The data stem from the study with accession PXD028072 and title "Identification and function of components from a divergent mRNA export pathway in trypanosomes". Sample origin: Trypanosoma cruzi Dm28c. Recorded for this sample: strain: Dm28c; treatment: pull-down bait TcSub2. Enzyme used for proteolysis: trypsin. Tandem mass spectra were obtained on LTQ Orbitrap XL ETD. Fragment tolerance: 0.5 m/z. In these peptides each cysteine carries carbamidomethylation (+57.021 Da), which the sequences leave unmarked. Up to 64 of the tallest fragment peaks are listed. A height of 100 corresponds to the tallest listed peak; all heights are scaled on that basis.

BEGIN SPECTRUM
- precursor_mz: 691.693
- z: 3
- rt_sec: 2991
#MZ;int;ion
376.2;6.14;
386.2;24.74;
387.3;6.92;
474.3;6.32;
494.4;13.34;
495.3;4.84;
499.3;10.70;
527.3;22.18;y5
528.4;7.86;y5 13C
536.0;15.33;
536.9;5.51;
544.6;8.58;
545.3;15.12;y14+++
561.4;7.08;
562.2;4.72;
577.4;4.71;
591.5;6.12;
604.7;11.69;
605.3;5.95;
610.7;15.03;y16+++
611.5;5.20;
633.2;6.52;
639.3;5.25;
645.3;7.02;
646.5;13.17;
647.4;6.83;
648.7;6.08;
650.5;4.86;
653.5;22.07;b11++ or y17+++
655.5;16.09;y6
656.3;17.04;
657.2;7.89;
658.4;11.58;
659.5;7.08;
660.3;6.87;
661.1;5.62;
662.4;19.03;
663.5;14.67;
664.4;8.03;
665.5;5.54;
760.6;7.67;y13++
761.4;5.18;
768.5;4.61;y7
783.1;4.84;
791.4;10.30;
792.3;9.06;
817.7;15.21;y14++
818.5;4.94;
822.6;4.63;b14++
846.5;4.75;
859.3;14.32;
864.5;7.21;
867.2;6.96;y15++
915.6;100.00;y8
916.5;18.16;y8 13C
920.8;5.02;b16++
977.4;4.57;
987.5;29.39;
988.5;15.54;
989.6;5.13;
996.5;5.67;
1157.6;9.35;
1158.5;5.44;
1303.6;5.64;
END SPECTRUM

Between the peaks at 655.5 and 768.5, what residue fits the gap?
Between the peaks lies a gap of 113.0, matching leucine or isoleucine (L/I), for which the residue mass is 113.1.

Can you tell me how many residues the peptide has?
18 residues in total.

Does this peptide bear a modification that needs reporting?
No.

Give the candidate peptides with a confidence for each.
DKPVNSWSDEFLKPPVSK
How sure: 0.99
Could also be: n/a

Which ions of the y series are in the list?
y5, y6, y7, y8, y13, y14, y15 and y16.